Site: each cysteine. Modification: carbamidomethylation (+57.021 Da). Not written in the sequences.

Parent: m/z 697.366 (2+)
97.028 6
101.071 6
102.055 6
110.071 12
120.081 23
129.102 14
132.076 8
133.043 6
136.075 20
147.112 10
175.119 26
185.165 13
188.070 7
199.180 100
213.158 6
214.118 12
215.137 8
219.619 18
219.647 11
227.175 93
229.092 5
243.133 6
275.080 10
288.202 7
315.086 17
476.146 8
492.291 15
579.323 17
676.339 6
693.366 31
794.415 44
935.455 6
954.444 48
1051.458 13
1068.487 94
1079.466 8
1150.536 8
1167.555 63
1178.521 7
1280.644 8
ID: ILVNCTNSGFIR
ID confidence: 99%
Chemical formula: C60H100N18O18S; Calculated monoisotopic mass: 1392.7184 Da; Matched intensity: 78%; Bonds covered: 10 of 11; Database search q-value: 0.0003; Protein match: HSP40, subfamily A (PF3D7_1437900, Q8IL88); Protein positions: 299-310; Organism: Plasmodium falciparum; Residues whose order the peaks leave open: G9-F10
Ions assigned: y1 at 175.12, y2 at 288.20, y4 at 492.29, y5 at 579.32, y6 at 693.37, y7 at 794.42, y8 at 954.44, y9 at 1068.49, y10 at 1167.56, y11 at 1280.64, b2 at 227.18, y6-NH3 at 676.34, y9-NH3 at 1051.46, y10-NH3 at 1150.54, a2 at 199.18, int LV-CO at 185.17, int LV at 213.16, int VN at 214.12, int NC at 275.08, imm. F at 120.08, imm. C(cam) at 133.04

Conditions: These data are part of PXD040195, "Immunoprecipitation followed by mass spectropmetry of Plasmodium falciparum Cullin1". This sample is of Plasmodium falciparum 3D7 origin. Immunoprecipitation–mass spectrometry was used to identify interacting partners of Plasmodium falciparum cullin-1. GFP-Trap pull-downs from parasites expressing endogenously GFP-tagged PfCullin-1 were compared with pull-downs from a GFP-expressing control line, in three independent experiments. Sample details: material: parasite lysate (asexual erythrocytic stages); genotype: GFP-expressing control; treatment: GFP-Trap immunoprecipitation; time: asynchronous culture; medium: RPMI 1640-albumax with human erythrocytes; extract: GFP-Trap eluate, in-gel tryptic digest. Peptides were generated by digestion with trypsin. Acquisition details: instrument Q Exactive HF, fragmentation HCD.